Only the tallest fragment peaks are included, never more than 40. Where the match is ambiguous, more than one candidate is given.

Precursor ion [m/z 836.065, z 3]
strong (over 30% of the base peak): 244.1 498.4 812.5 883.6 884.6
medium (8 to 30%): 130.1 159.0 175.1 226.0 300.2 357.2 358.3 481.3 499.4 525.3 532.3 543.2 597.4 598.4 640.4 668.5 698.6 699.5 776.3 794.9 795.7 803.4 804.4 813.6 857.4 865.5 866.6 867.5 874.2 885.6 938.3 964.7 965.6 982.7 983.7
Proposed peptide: ENLWNYAGWDDC[Carbamidomethyl]VANTVPLIR
Posterior probability: 0.99
Other possibilities: none close
Modifications: carbamidomethylation on C12 | Formula: C112H164N30O34S | Bond coverage: 9 of 20 | Species: Exaiptasia diaphana | Observed mass: 2505.173 Da
Annotated peaks: 159.0 -> imm. W, 175.1 -> y1, 226.0 -> b2-H2O, 244.1 -> b2, 357.2 -> b3, 498.4 -> y4, 499.4 -> y4 M+1, 525.3 -> b4-H2O, 543.2 -> b4, 597.4 -> y5, 598.4 -> y5 M+1, 640.4 -> b5-NH3, 698.6 -> y6, 699.5 -> y6 M+1, 803.4 -> b6-NH3 or b13-H2O++, 812.5 -> y7, 813.6 -> y7 M+1, 866.6 -> y8-NH3, 867.5 -> y8-NH3 M+1, 883.6 -> y8, 884.6 -> y8 M+1, 964.7 -> y9-H2O, 982.7 -> y9 or y17++

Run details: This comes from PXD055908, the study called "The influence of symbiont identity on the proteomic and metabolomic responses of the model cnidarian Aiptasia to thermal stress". The sample material stems from Exaiptasia diaphana. Conditions of this sample: material: host tissue fraction (symbionts removed). Protease: trypsin. Precursors were fragmented using HCD; instrument: Orbitrap Fusion Lumos. Fragment tolerance: 0.5 m/z.